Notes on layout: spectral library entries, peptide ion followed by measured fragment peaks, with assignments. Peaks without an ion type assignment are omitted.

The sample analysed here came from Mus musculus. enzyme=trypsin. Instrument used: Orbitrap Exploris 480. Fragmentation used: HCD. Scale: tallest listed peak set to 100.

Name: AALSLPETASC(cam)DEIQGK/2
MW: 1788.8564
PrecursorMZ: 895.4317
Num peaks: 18
129.102 40 y1-H2O
130.087 10 y1-NH3
143.082 9 b2
147.113 28 y1
254.150 27 int(ALS-H2O)
256.166 15 b3
272.158 14 int(ALS)
325.187 71 b4-H2O
332.194 11 y3
343.199 31 b4
438.271 10 b5-H2O
667.799 14 y12^2
849.377 12 y7
936.406 21 y8
1007.442 13 y9
1108.489 19 y10
1316.592 10 y12-H2O
1334.592 100 y12
Certainty: 0.99

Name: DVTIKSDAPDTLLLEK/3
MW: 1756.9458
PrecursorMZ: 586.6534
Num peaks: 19
129.102 87 y1-H2O
130.086 22 y1-NH3
147.113 43 y1
187.108 100 a2
215.101 17 b2
258.144 12 y2-H2O
276.155 10 y2
298.140 12 b3-H2O
314.209 7 int(VTI)
316.150 11 b3
389.240 19 y3
402.197 13 int(KSDA)
464.770 11 y8^2
502.324 16 y4
716.446 24 y6
830.425 8 b8
831.488 23 y7
928.537 16 y8
1201.630 11 y11
Certainty: 0.99

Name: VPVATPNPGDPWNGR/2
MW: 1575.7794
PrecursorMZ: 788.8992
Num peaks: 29
159.092 5 imm. W
169.133 25 a2
171.112 4 int(VA)
173.091 4 int(AT)
175.119 19 y1
197.128 38 b2
212.102 10 int(PN)
268.165 26 int(PVA)
296.196 10 b3
339.240 5 a4
367.233 14 b4
369.213 14 int(PVAT)
440.289 5 a5
449.709 6 y8^2
450.272 8 b5-H2O
468.283 10 b5
481.200 5 int(PNPGD)
555.255 5 y10^2
612.286 5 y5-NH3
629.314 100 y5
730.355 4 y14-H2O^2
739.360 4 y14^2
779.889 7 parent-H2O^2
898.416 26 y8
1012.465 6 y9
1109.512 74 y10
1210.557 13 y11
1281.597 21 y12
1380.653 8 y13
Certainty: 0.99